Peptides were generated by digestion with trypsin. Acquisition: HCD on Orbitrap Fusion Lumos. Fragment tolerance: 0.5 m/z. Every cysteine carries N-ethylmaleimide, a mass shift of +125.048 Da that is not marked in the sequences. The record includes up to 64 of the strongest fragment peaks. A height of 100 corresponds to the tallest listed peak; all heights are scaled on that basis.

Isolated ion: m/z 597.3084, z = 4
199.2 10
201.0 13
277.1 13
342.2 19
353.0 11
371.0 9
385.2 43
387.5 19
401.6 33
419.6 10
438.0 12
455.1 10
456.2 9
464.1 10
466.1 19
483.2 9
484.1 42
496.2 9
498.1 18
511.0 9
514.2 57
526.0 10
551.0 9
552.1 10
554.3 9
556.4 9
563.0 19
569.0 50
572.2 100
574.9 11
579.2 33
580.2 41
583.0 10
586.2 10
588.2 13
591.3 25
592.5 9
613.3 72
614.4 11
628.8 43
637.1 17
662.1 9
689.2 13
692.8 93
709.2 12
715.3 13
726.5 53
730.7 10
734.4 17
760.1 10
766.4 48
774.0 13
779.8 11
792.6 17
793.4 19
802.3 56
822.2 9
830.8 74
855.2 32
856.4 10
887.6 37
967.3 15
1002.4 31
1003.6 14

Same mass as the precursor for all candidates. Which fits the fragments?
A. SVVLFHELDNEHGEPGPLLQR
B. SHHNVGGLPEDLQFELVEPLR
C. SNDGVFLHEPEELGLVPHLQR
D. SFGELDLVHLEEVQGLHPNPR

B = SHHNVGGLPEDLQFELVEPLR.

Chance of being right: 99%
Assigned peaks: 385.2 -> y3 | 514.2 -> y4 | 613.3 -> y5 | 726.5 -> y6 | 855.2 -> y7 | 1002.4 -> y8 | 793.4 -> y13++ | 689.2 -> b7 | 802.3 -> b8 | 401.6 -> b8++ | 572.2 -> b11++ | 628.8 -> b12++ | 692.8 -> b13++ | 766.4 -> b14++ | 830.8 -> b15++ | 887.6 -> b16++ | 496.2 -> y4-H2O | 614.4 -> y5 isotope | 856.4 -> y7 isotope | 1003.6 -> y8 isotope